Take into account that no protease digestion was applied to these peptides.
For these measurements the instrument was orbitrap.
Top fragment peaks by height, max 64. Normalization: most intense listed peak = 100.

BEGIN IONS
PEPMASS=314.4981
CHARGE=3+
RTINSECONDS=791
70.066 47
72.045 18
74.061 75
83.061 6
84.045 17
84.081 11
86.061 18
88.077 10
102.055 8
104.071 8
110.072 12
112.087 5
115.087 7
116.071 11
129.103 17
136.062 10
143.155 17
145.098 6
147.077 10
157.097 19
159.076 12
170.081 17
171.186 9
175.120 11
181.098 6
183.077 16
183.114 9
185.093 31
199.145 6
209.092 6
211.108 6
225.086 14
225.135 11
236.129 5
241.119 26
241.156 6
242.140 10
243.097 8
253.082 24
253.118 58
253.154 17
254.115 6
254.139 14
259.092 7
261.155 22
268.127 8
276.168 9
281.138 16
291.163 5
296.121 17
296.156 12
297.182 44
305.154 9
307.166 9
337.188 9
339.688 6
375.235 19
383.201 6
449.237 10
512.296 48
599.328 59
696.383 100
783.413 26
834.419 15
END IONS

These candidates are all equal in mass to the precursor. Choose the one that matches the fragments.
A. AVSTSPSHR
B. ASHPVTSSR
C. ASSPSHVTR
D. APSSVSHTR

C: ASSPSHVTR. How many b and y ions does each candidate match? 1 for A, 3 for B, 8 for C and 3 for D.

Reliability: 99%
Peak labels: 175.120 y1; 276.168 y2; 375.235 y3; 512.296 y4; 599.328 y5; 696.383 y6; 783.413 y7; 159.076 b2; 291.163 y5-H2O++; 339.688 y6-H2O++; 383.201 y7-H2O++; 70.066 immonium P; 74.061 immonium T; 110.072 immonium H; 112.087 immonium R-NH3